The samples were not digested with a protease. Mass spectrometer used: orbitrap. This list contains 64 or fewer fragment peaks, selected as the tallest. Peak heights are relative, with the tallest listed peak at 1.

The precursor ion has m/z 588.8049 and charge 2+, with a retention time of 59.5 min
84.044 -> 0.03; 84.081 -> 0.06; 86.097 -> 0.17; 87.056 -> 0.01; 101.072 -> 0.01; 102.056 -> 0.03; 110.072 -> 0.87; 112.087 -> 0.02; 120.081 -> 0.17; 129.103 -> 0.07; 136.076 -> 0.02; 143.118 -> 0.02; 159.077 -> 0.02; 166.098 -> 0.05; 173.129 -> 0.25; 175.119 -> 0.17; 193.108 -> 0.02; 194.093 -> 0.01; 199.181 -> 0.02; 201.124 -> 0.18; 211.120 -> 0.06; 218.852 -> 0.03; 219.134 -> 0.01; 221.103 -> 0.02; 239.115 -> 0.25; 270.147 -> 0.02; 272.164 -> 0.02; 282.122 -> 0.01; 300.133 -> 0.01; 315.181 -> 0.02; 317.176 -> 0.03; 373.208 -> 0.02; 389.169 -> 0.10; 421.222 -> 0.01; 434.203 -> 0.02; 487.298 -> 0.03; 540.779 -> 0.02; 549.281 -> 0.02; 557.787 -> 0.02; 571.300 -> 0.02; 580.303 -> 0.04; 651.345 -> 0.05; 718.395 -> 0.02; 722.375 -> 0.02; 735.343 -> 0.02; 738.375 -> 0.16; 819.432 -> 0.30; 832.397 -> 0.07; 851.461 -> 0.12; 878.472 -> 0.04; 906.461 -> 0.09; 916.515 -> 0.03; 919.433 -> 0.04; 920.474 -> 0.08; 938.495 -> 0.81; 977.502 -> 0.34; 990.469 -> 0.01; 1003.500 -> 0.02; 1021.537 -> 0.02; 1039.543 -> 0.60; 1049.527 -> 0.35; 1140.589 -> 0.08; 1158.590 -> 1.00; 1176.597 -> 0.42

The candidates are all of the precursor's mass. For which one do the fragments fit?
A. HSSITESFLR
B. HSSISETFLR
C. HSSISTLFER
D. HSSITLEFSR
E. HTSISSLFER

The answer is E. Matched b and y ion counts: 3 for A, 2 for B, 2 for C, 3 for D and 7 for E.

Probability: 99%
What each peak is: Imm-E-H2O (84.044); Imm-L/I (86.097); Imm-E (102.056); Imm-H (110.072); Imm-R-NH3 (112.087); Imm-F (120.081); int(SI-CO) (173.129); y1 (175.119); int(SI) (201.124); a2 (211.120); b2-H2O (221.103); b2 (239.115); y5-H2O(2+) (317.176); b4-H2O (421.222); y3-NH3 (434.203); y5 (651.345); y6 (738.375); y7 (851.461); y8-H2O (920.474); y8 (938.495); y9-H2O (1021.537); y9 (1039.543); prec (1176.597)